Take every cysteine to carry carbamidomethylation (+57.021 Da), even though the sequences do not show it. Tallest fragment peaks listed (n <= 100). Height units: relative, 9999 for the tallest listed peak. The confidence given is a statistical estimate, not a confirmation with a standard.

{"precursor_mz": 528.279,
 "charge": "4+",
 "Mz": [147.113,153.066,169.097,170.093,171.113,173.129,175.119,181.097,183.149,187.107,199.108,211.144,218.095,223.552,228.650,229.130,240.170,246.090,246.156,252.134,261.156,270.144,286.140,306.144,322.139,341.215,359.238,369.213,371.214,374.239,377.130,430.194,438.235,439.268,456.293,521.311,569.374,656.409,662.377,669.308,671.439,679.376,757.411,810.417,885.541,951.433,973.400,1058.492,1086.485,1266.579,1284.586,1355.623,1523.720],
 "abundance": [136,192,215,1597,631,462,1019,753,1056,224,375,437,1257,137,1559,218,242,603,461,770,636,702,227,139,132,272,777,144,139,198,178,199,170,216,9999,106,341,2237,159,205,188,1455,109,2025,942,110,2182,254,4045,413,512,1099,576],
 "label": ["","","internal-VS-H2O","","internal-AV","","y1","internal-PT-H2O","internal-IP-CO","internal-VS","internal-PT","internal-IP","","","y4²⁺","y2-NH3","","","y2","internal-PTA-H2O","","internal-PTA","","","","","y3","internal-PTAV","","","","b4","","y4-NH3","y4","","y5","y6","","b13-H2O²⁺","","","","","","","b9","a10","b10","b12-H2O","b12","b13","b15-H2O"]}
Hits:
- KADDYDAGHIPTAVSLPLAR	0.99
Monoisotopic mass: 2109.0855 Da | Backbone bonds with an ion: 11 of 19 | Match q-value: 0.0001 | Organism: Nitrososphaera viennensis

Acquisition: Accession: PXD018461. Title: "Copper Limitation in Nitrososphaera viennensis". Origin (species): Nitrososphaera viennensis EN76. The sample: strain: EN76; material: cells; treatment: copper limitation (TETA chelator); time: 13 days; extract: TRIzol protein extract. The digestion used trypsin. Mass spectrometer: Q Exactive Plus. The software merged each recognised isotope cluster into one peak at charge 1.